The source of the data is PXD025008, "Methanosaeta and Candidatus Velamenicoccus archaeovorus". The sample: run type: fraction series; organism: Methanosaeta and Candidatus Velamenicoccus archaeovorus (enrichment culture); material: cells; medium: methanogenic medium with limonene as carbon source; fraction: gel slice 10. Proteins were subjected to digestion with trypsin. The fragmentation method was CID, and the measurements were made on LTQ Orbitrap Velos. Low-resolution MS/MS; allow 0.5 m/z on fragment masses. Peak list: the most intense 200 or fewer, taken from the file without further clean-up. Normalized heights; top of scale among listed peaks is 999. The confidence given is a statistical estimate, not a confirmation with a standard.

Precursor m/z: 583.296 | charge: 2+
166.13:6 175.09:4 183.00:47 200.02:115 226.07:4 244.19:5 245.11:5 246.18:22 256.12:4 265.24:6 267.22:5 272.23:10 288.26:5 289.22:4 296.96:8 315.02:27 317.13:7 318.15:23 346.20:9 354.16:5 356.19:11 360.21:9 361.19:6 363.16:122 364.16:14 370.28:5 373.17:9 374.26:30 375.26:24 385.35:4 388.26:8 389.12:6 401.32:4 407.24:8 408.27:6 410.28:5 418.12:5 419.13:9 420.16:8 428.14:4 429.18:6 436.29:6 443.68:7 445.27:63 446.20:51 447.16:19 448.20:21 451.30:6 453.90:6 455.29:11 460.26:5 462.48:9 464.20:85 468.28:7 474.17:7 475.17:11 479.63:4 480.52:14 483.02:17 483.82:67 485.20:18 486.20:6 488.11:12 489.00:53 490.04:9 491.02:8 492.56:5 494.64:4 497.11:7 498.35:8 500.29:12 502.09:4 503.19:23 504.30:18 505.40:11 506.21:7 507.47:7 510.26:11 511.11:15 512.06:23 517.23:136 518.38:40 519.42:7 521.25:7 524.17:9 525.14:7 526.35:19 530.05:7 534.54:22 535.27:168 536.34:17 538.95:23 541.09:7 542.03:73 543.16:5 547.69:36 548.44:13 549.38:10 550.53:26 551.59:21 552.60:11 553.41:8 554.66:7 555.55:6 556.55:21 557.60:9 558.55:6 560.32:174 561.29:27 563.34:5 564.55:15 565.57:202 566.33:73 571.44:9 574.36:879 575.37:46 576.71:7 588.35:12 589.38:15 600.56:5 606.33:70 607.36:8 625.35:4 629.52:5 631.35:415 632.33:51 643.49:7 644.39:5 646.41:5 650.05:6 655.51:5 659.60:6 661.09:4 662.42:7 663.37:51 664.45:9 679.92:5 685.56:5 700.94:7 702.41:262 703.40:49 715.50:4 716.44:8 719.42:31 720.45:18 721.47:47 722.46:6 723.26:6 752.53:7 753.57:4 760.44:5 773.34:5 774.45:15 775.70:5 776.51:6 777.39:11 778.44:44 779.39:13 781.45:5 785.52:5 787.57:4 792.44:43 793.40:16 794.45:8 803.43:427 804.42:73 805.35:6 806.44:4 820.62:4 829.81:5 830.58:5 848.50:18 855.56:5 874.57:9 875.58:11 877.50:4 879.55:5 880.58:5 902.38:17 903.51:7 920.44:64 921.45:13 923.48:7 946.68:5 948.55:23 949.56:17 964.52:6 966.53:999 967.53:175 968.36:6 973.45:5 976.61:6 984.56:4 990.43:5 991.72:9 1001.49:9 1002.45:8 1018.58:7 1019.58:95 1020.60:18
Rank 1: AQYTAADAQVK
Conf.: 99%
Modified residues: none
Monoisotopic mass: 1164.5775 Da
Explained intensity: 70%
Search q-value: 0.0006
Fragment assignments:
246.18 → y(2)
374.26 → y(3)
445.27 → y(4)
560.32 → y(5)
631.35 → y(6)
702.41 → y(7)
803.43 → y(8)
966.53 → y(9)
483.82 → y(9)(2+)
200.02 → b(2)
363.16 → b(3)
464.20 → b(4)
535.27 → b(5)
606.33 → b(6)
721.47 → b(7)
792.44 → b(8)
920.44 → b(9)
1019.58 → b(10)
948.55 → y(9)-H2O
183.00 → b(2)-NH3
517.23 → b(5)-H2O
574.36 → precursor-H2O(2+)
364.16 → b(3) M+1
536.34 → b(5) M+1
561.29 → y(5) M+1
607.36 → b(6) M+1
632.33 → y(6) M+1
722.46 → b(7) M+1
793.40 → b(8) M+1
804.42 → y(8) M+1
921.45 → b(9) M+1
949.56 → y(9)-H2O M+1
967.53 → y(9) M+1
1020.60 → b(10) M+1